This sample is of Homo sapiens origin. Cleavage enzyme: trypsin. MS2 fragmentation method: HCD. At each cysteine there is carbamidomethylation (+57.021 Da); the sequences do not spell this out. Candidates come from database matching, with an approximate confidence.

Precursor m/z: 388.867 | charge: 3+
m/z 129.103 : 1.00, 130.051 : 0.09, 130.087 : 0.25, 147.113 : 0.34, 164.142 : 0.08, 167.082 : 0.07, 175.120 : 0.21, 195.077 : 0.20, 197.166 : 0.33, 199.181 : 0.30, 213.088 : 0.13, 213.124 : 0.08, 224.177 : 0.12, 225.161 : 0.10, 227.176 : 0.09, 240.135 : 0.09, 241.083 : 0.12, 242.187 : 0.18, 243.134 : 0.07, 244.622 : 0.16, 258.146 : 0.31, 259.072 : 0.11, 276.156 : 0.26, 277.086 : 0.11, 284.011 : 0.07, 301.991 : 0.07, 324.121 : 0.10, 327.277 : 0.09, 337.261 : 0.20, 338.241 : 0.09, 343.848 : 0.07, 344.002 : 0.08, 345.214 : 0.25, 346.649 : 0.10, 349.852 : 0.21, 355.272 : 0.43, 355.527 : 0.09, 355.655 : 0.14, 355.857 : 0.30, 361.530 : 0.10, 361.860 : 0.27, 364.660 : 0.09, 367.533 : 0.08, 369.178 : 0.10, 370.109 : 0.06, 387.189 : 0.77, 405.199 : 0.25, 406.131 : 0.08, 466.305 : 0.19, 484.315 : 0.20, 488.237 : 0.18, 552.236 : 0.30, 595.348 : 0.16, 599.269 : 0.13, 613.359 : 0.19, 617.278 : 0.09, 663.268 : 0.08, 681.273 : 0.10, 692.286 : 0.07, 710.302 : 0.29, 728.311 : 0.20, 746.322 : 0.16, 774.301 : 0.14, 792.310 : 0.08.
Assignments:
m/z 129.10: y1-H2O
m/z 387.19: y3-H2O
m/z 355.27: b3
m/z 147.11: y1
m/z 258.15: y2-H2O
m/z 552.24: y4
m/z 199.18: LI-CO internal
m/z 276.16: y2
m/z 405.20: y3
m/z 130.09: y1-NH3
m/z 337.26: b3-H2O
m/z 484.32: b4
m/z 466.31: b4-H2O
m/z 613.36: b5
m/z 488.24: y4-CH4SO
m/z 242.19: b2
m/z 746.32: y6-CH4SO
m/z 595.35: b5-H2O
m/z 224.18: b2-H2O
m/z 277.09: EM(ox) internal
m/z 681.27: y5
m/z 225.16: b2-NH3
m/z 327.28: a3
m/z 617.28: y5-CH4SO
m/z 227.18: LI internal
m/z 792.31: y6-H2O
m/z 663.27: y5-H2O
m/z 406.13: EEM(ox) internal
m/z 367.53: precursor-CH4SO^3
m/z 243.13: IE internal
Leading candidate: KLIEEM(ox)EEK
ID confidence: firm, 99%
Also possible: none
Modifications: oxidation on M6
Calculated monoisotopic mass: 1163.5744 Da
Intensity explained: 59%
Species: Homo sapiens
Residues the ladder does not order: K1-L2